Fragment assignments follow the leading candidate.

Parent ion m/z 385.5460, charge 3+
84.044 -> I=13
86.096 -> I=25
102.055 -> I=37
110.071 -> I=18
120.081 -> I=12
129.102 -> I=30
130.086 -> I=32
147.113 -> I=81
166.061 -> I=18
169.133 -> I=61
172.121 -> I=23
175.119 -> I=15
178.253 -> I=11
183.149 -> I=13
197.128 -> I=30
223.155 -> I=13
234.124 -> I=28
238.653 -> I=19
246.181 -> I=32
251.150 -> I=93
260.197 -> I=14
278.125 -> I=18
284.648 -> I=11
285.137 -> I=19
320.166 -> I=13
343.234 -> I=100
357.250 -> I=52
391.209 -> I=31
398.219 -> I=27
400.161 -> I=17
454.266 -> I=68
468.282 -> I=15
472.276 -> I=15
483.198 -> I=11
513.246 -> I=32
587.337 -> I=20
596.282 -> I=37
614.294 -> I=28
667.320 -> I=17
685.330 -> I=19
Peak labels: 147.113: y1, 260.197: y2, 357.250: y3, 587.337: y5, 284.648: b5++, 129.102: y1-H2O, 130.086: y1-NH3, 468.282: y4-H2O, 278.125: b3-CH4SO, 391.209: b4-CH4SO, 84.044: immonium E-H2O, 86.096: immonium L/I, 102.055: immonium E, 110.071: immonium H
Candidate peptides:
  M(ox)GHLLTEPLK (0.90)
Monoisotopic mass: 1153.6165 Da | Precursor error: -0.3 ppm | Matched intensity: 34% | Backbone bonds with an ion: 4 of 9 | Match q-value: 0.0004

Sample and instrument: Conditions of this sample: organism: Saccharomyces cerevisiae. For digestion, trypsin was used. Note that fragmentation was by HCD.